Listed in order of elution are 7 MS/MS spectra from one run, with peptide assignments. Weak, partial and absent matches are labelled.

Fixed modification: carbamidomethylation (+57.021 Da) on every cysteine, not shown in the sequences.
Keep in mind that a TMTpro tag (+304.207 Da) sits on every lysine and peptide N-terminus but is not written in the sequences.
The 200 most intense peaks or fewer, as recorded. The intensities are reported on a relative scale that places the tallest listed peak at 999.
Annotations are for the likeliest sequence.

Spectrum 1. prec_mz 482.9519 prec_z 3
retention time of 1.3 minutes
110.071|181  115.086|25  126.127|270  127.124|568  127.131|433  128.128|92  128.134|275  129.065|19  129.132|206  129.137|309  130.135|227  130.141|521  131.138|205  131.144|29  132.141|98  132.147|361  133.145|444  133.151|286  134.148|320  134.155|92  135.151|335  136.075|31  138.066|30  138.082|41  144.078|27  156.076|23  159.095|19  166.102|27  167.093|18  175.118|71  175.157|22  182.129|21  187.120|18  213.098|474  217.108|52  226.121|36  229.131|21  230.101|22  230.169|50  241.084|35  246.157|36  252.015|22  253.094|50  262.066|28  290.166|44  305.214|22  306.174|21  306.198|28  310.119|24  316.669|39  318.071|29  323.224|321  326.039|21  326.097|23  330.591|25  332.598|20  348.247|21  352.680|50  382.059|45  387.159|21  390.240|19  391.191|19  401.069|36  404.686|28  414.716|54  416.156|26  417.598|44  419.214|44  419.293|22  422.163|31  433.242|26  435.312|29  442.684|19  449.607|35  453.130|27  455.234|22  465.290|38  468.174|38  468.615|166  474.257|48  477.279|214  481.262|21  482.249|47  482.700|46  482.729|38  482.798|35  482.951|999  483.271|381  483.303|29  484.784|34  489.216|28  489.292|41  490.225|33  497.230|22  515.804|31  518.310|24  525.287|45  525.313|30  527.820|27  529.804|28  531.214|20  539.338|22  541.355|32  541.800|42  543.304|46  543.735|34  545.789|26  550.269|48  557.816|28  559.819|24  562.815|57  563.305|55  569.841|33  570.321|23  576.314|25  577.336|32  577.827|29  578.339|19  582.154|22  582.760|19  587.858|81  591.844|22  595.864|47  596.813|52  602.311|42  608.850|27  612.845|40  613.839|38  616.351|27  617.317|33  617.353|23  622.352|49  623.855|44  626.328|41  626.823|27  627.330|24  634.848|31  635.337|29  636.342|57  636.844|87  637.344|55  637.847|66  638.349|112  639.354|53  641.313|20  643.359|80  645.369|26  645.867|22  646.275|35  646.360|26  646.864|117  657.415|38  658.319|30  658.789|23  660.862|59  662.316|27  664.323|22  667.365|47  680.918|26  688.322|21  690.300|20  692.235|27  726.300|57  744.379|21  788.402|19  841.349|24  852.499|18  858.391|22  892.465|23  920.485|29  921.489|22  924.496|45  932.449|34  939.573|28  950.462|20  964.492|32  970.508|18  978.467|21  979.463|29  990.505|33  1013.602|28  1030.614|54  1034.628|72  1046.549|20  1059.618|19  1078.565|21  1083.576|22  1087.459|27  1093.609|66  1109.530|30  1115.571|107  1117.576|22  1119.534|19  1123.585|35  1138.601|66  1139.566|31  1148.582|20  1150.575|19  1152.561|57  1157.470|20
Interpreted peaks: -
What it could be: no peptide assigned

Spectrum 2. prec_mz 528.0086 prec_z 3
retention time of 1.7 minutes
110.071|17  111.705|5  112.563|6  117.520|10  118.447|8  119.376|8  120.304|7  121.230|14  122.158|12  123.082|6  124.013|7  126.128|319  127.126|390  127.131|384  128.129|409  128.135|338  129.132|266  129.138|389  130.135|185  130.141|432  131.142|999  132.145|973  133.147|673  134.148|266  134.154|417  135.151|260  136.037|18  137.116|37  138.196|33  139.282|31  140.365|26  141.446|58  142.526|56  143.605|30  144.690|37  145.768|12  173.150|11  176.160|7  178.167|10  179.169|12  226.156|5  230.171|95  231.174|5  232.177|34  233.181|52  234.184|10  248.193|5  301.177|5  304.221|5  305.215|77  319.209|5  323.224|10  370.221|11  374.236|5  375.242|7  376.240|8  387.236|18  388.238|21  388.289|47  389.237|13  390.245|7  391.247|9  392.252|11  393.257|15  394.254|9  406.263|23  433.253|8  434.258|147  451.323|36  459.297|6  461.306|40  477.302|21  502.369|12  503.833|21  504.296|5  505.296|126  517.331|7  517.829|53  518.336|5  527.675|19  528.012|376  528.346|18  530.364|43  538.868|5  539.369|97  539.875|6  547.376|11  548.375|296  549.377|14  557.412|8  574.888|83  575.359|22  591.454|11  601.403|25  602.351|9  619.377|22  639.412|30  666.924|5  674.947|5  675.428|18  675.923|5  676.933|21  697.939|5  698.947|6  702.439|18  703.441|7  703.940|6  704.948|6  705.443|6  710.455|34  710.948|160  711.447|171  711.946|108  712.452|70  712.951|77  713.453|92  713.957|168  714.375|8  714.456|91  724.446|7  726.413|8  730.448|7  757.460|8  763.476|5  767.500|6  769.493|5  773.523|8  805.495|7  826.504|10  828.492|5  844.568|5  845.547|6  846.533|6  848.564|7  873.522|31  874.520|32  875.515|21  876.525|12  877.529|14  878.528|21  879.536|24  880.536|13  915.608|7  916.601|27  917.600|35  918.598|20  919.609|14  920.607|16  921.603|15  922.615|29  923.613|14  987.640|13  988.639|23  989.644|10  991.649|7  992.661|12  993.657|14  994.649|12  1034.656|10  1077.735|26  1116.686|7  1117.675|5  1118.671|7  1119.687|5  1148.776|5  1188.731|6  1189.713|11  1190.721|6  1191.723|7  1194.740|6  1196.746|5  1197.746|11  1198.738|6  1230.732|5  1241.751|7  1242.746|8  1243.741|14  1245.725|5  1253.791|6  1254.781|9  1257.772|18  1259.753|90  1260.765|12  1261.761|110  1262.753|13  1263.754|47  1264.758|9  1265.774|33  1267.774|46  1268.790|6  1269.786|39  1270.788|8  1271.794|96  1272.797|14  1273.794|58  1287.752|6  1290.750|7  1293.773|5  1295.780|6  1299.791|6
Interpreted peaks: -
What it could be: unassigned

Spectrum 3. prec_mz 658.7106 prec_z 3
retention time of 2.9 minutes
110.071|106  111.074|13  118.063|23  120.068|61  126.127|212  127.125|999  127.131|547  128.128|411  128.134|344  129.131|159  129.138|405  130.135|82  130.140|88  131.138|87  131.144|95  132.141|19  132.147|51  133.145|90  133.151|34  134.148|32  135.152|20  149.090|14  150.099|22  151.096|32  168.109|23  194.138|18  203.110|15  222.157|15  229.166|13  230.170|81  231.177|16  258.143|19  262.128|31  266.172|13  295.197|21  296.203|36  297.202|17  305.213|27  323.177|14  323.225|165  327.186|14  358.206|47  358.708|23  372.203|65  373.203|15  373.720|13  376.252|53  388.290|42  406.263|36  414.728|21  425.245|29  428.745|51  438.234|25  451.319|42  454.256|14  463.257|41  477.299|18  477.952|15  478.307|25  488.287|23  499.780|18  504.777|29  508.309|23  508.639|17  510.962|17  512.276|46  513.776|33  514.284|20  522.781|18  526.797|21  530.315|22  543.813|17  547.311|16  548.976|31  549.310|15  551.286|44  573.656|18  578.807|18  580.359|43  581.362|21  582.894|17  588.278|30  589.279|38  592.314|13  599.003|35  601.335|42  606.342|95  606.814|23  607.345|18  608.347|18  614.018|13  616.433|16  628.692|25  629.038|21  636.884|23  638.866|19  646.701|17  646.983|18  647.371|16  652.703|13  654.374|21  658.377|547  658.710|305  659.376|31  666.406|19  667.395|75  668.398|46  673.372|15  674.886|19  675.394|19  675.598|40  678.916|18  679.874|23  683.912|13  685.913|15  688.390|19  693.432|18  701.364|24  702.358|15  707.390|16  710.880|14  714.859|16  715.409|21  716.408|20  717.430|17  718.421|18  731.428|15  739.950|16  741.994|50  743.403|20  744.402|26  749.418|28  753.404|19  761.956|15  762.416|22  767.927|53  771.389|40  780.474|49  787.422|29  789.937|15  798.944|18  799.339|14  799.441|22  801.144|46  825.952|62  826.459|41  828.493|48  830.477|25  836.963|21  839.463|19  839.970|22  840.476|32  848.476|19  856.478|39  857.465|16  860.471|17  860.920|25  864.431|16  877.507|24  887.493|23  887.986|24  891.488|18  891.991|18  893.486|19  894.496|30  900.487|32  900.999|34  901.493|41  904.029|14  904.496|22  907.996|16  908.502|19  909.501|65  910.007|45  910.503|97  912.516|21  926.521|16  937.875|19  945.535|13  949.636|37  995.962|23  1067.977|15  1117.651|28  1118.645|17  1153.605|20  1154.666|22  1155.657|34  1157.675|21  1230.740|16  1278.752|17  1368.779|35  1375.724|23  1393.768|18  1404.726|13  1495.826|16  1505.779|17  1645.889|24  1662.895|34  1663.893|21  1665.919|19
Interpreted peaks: -
What it could be: not identified

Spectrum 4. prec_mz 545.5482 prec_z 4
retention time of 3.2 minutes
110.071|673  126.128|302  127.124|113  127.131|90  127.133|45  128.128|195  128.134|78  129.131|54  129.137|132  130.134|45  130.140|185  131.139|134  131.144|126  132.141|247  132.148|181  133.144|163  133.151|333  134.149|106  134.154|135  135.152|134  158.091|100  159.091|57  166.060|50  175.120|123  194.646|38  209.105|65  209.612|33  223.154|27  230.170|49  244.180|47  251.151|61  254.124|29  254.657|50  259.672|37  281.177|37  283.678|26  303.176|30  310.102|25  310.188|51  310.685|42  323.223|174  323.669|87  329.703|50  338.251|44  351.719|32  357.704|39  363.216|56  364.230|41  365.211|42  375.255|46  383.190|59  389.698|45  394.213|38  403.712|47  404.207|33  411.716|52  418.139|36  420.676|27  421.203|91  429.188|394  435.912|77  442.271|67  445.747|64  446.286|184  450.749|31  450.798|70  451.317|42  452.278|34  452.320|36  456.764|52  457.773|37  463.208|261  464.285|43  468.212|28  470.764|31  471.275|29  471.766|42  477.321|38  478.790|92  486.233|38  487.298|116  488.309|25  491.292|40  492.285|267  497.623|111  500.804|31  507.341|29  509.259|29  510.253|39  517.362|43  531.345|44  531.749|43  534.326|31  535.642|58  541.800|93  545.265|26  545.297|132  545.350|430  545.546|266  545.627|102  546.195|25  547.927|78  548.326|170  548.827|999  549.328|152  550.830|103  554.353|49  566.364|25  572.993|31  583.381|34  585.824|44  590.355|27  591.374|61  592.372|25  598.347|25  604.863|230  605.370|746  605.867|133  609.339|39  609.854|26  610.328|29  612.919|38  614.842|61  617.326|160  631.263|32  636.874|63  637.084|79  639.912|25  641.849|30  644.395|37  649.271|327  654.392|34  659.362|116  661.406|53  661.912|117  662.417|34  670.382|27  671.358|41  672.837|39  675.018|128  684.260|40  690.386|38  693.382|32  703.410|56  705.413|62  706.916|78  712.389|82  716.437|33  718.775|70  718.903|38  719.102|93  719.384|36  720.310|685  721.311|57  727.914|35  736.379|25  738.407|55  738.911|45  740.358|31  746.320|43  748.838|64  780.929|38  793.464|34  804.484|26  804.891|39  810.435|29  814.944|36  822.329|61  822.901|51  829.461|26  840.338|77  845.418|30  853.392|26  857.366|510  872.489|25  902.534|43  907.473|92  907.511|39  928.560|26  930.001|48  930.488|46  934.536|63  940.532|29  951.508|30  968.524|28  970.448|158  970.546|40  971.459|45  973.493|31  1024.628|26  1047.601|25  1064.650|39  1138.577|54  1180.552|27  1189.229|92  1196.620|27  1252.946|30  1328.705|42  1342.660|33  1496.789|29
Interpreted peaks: -
What it could be: no reliable match

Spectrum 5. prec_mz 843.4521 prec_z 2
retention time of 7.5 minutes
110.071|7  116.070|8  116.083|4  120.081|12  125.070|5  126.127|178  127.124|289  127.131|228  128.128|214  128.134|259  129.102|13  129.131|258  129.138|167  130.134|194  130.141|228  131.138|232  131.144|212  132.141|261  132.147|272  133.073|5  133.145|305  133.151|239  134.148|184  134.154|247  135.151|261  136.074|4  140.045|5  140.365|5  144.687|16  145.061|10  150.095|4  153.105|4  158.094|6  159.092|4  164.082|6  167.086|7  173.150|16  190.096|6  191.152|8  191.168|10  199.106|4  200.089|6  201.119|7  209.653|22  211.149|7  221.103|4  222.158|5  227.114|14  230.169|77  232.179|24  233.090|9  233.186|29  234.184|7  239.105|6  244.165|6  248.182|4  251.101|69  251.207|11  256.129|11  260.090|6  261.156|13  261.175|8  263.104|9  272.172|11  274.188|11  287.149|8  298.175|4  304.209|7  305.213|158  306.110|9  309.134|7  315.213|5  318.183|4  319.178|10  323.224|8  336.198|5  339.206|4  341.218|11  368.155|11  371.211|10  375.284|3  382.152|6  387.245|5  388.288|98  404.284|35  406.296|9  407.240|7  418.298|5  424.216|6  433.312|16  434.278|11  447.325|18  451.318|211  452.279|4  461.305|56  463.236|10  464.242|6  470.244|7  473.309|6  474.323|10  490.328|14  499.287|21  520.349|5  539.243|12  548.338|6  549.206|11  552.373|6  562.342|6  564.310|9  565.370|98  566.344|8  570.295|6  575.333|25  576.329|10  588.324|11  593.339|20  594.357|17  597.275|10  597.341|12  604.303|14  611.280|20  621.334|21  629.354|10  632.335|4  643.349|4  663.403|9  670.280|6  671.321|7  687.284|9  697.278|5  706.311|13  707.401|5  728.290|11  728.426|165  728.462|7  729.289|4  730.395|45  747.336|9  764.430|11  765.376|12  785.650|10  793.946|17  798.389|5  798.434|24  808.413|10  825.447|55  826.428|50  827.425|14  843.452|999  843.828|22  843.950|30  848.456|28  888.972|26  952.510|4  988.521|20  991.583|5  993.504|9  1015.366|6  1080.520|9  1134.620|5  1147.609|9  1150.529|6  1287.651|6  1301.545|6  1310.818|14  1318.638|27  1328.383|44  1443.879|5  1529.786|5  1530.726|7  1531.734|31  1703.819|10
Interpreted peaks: -
What it could be: no reliable match

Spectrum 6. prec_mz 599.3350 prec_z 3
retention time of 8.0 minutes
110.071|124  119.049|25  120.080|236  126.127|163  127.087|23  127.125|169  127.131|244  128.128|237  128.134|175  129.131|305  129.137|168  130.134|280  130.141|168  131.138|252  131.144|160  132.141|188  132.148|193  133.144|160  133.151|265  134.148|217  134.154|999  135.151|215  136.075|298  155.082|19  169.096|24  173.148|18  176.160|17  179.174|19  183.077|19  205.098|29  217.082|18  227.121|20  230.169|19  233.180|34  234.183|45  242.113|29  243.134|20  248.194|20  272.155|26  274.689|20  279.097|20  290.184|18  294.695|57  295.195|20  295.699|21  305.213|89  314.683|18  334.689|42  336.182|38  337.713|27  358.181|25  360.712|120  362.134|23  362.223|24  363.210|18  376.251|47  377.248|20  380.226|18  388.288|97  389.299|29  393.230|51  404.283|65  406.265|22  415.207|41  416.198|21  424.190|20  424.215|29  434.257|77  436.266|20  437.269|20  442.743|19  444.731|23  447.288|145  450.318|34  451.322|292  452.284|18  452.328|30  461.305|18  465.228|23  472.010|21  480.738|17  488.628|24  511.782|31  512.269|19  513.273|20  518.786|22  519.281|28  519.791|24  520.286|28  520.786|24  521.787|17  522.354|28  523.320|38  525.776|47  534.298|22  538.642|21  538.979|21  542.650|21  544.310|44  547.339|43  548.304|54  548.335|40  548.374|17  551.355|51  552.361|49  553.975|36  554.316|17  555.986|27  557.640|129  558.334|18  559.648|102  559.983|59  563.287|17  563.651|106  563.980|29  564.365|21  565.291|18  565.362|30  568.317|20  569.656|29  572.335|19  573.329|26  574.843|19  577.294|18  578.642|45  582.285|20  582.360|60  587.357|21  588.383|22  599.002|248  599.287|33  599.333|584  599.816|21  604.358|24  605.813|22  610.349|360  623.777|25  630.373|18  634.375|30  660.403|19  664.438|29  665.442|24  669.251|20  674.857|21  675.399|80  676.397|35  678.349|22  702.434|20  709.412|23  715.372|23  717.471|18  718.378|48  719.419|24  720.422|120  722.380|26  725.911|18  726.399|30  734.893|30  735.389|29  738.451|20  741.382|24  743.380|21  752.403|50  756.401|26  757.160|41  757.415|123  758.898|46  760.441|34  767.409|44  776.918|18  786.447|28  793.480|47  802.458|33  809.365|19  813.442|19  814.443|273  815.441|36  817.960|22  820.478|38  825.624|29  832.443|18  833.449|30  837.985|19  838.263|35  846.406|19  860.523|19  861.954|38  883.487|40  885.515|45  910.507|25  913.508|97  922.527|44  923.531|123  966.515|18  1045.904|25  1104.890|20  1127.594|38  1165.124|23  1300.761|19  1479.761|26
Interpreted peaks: -
What it could be: unknown

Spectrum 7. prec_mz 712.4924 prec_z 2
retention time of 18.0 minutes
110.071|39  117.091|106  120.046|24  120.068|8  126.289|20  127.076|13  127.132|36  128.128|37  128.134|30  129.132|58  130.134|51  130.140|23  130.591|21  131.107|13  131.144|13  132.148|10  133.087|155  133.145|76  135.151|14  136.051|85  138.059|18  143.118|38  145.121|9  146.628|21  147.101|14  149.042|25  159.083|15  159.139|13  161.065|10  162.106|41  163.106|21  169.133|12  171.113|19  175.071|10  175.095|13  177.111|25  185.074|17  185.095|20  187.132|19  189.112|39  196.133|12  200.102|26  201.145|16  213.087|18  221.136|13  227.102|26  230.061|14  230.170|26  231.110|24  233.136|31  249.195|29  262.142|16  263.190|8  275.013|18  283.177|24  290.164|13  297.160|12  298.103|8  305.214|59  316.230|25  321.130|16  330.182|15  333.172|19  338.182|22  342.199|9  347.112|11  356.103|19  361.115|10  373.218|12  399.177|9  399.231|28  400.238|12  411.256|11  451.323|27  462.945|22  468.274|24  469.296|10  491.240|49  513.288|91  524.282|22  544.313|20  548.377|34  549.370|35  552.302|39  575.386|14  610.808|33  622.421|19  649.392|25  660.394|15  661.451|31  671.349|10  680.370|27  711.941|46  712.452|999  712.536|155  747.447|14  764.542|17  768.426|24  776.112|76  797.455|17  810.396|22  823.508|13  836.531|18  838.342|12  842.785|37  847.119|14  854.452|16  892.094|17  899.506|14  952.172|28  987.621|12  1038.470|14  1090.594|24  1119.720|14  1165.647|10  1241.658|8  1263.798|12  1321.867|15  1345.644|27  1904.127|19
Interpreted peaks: -
What it could be: no peptide assigned

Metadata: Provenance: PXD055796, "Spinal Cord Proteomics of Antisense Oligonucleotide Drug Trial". The sample analysed here came from Homo sapiens. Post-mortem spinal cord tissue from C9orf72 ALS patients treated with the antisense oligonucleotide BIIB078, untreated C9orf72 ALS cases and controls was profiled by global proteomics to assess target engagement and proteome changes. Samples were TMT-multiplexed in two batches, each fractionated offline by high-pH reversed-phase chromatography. Conditions of this sample: run type: fraction series; material: spinal cord tissue; extract: high-pH reversed-phase peptide fraction; fraction: 06. The digest was prepared with trypsin. Recorded with HCD fragmentation (instrument: Orbitrap Astral).